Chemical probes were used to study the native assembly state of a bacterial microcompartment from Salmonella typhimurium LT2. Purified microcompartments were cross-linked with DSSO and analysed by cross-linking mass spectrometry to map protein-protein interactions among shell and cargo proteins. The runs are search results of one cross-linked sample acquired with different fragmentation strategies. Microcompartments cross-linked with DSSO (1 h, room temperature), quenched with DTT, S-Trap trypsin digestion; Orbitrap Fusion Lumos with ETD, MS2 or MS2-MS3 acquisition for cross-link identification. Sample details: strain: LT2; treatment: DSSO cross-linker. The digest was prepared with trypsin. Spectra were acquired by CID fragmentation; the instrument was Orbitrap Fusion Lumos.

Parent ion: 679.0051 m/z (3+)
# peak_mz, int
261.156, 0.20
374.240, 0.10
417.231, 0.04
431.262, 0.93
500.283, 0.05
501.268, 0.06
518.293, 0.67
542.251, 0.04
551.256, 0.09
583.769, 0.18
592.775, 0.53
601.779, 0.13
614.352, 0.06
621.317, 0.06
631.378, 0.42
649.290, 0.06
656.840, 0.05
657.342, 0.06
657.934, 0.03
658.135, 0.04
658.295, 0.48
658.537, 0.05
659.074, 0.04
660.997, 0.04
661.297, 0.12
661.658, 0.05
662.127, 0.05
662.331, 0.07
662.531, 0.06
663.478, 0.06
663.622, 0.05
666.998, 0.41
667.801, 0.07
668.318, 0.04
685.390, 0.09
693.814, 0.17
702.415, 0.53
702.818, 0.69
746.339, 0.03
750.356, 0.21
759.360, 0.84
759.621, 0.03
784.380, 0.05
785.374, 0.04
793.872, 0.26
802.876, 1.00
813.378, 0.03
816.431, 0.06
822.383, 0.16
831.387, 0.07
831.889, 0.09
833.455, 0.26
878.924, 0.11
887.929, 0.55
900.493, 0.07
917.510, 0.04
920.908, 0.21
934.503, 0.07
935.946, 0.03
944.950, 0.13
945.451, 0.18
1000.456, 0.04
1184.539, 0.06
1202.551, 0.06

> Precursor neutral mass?
Using (m/z − 1.00728) × 3, the mass is 2033.993 Da.

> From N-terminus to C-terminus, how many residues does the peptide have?
Number of residues: 18.

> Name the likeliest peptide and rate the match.
HPC(+57.02)IIYTDTTMALSGINK
Reliability: 98%

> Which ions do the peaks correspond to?
261.16 = y(2), 374.24 = y(3), 431.26 = y(4), 518.29 = y(5), 631.38 = y(6), 702.42 = y(7), 833.46 = y(8), 417.23 = y(8) 2+, 934.50 = y(9), 621.32 = b(5), 784.38 = b(6), 1000.46 = b(8), 551.26 = b(9) 2+, 1202.55 = b(10), 601.78 = b(10) 2+, 702.82 = b(12) 2+, 759.36 = b(13) 2+, 802.88 = b(14) 2+, 831.39 = b(15) 2+, 887.93 = b(16) 2+, 944.95 = b(17) 2+, 500.28 = y(5)-H2O, 501.27 = y(5)-NH3, 614.35 = y(6)-NH3, 685.39 = y(7)-NH3, 816.43 = y(8)-NH3, 542.25 = b(9)-H2O 2+, 1184.54 = b(10)-H2O, 592.78 = b(10)-H2O 2+, 658.30 = b(11)-H2O 2+, 693.81 = b(12)-H2O 2+, 750.36 = b(13)-H2O 2+, 793.87 = b(14)-H2O 2+, 822.38 = b(15)-H2O 2+, 878.92 = b(16)-H2O 2+, 935.95 = b(17)-H2O 2+, 831.89 = b(15) 2+ M+1, 945.45 = b(17) 2+ M+1

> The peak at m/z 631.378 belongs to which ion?
The peak at m/z 631.378 belongs to y(6), i.e. the last 6 residues (LSGINK), charge 1+.

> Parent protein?
Cobalt-precorrin-8 methylmutase (cbiC, Q05601, Salmonella typhimurium), residues 72 to 89; the same sequence is also encoded elsewhere (other genes: 9).

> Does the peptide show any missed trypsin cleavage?
No, none.